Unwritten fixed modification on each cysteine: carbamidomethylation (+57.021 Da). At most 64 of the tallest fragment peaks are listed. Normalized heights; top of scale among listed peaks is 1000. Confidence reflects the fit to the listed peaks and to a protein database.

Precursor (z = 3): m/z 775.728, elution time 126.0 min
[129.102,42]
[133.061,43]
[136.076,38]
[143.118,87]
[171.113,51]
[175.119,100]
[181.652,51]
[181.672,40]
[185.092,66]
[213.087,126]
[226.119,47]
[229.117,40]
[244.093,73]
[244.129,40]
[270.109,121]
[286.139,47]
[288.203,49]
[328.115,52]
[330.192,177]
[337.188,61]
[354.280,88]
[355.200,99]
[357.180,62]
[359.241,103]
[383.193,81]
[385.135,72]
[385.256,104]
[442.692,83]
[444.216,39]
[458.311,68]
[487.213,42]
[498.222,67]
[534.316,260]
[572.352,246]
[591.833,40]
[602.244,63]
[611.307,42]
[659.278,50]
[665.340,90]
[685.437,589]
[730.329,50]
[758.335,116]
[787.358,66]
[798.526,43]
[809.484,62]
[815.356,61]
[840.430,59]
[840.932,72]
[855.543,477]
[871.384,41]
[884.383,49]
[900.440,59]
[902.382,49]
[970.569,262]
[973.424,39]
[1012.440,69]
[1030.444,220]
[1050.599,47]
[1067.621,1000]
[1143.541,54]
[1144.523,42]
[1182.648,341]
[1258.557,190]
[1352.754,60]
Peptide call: DQDKDGVGSAGIDPDGILNVALR, 99%
PTMs: none | Cleavages seen: 19 of 22 | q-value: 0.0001 | Taxon: Mycobacterium tuberculosis | Order not fixed by the main ion series: D1-Q2, D3-K4, G6-V7
Assigned peaks: [(1067.62, "y10+"), (685.44, "y6+"), (855.54, "y8+"), (1182.65, "y11+"), (970.57, "y9+"), (534.32, "y10++"), (572.35, "y5+"), (1030.44, "b11+"), (1258.56, "b13+"), (213.09, "internal DP"), (270.11, "internal PDG"), (758.34, "b7+"), (359.24, "y3+"), (175.12, "y1+"), (143.12, "internal GI-CO"), (442.69, "b9-H2O++"), (383.19, "internal GIDP"), (244.09, "b2+"), (385.14, "internal DPDG"), (1012.44, "b11-H2O+"), (458.31, "y4+"), (185.09, "internal DP-CO"), (787.36, "a8+"), (602.24, "b5+"), (357.18, "internal AGID"), (815.36, "b8+"), (1352.75, "y13+"), (1143.54, "b12+"), (328.12, "internal DPD"), (171.11, "internal GI"), (884.38, "b9-H2O+"), (902.38, "b9+"), (288.20, "y2+"), (1050.60, "y10-NH3+"), (286.14, "internal GID"), (798.53, "y7+"), (487.21, "b4+"), (244.13, "internal DK"), (591.83, "y11++"), (229.12, "internal ID"), (973.42, "b10+")]

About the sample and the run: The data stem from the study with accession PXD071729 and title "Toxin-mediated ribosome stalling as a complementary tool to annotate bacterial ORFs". organism=Mycobacterium tuberculosis H37Rv. Digestion: trypsin. Instrument: Orbitrap Eclipse.